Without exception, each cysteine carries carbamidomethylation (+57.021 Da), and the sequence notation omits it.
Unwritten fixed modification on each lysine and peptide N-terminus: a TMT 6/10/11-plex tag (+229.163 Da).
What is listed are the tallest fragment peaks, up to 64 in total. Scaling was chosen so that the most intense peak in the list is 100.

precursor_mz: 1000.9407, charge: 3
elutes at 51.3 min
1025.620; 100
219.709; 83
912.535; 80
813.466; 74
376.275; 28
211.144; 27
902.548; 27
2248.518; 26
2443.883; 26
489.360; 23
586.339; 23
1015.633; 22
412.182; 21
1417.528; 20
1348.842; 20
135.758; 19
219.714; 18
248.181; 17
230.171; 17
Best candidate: GIEGVQVIPLIPGAGEIIIADNIIK
Confidence in the match: 90%
PTMs: only the fixed ones
Molecular formula: C133[13C]8H240N30[15N]2O38
Precursor error: -1.3 ppm
Bonds covered: 9 of 24
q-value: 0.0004
From protein: ATP-binding cassette sub-family D member 3 (ABCD3, P28288)
Position in protein: 417-441
Taxon: Homo sapiens
Precursor neutral mass: 2999.800 Da
Stretches of unproven order: G1-G4, V5-Q6, P9-I11, P12-I18, A20-I23
Assignments: 211.144 is internal IP; 230.171 is cleaved tag; 376.275 is y1; 412.182 is internal PGAGE; 489.360 is y2; 586.339 is b4; 813.466 is b6; 902.548 is y6; 912.535 is b7; 1015.633 is y7; 1025.620 is b8; 1348.842 is b11

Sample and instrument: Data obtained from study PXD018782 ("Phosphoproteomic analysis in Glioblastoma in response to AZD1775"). Origin (species): Homo sapiens. The enzyme used for digestion was trypsin. The method of fragmentation was HCD.